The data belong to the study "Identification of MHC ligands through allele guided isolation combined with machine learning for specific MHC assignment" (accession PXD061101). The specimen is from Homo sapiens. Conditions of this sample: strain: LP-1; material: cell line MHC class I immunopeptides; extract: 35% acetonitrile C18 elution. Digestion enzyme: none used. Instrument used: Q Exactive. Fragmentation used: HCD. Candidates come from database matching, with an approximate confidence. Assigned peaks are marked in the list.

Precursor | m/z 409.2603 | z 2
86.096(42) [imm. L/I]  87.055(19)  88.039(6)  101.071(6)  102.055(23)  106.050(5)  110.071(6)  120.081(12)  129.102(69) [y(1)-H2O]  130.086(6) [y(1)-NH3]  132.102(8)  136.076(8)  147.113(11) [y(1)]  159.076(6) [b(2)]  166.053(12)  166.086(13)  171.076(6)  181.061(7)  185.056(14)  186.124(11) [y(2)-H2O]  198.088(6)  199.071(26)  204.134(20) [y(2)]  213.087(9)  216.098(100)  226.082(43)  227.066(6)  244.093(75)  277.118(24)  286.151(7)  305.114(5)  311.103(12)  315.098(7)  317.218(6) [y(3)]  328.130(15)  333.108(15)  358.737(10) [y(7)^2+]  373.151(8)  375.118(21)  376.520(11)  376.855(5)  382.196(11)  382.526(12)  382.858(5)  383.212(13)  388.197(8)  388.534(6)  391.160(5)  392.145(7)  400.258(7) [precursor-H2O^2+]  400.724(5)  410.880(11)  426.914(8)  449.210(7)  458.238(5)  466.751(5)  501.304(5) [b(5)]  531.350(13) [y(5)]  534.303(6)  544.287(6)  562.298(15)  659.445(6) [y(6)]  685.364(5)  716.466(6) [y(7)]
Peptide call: TGKTLIGK
Confidence: high, 99%
Mods: none
Molecular formula: C36H68N10O11
Monoisotopic mass: 816.5069 Da
Matched intensity: 24%
Species: Homo sapiens
Observed mass: 816.506 Da
Order not fixed by the main ion series: T4-L5